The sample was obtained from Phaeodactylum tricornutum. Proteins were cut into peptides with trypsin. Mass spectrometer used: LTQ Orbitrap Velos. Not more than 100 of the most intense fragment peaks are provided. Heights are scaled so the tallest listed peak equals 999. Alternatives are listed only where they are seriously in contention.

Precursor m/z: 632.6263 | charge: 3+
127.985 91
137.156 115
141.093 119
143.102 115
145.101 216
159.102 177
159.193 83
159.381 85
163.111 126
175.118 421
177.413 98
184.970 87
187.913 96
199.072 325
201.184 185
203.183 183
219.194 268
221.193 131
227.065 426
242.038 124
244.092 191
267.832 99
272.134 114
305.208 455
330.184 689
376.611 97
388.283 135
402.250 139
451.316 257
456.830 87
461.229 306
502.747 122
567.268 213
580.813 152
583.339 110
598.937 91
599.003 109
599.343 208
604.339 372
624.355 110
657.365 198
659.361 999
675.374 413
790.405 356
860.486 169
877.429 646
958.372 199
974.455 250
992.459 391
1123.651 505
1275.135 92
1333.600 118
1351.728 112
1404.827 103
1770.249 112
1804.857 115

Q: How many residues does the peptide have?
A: Its length is 13 residues.

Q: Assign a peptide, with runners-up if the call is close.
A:
1. [+42.0106]-S[+79.9663]DK[+304.2054]FDSDATTLNR (prob. 0.99)

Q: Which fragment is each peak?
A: y1 at 175.118, b2-H3PO4 at 227.065, y2-NH3 at 272.134, b3-H3PO4 2+ at 330.184, b5-H3PO4 2+ at 461.229, y5 at 604.339, y6-H2O at 657.365, b3-H3PO4 at 659.361, y6 at 675.374, y7 at 790.405, y8 at 877.429, y9-H2O at 974.455, y9 at 992.459

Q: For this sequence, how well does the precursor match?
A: Against the calculated m/z of 632.6278, the error is -2.4 ppm.

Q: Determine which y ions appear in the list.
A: y1, y5, y6, y7, y8 and y9.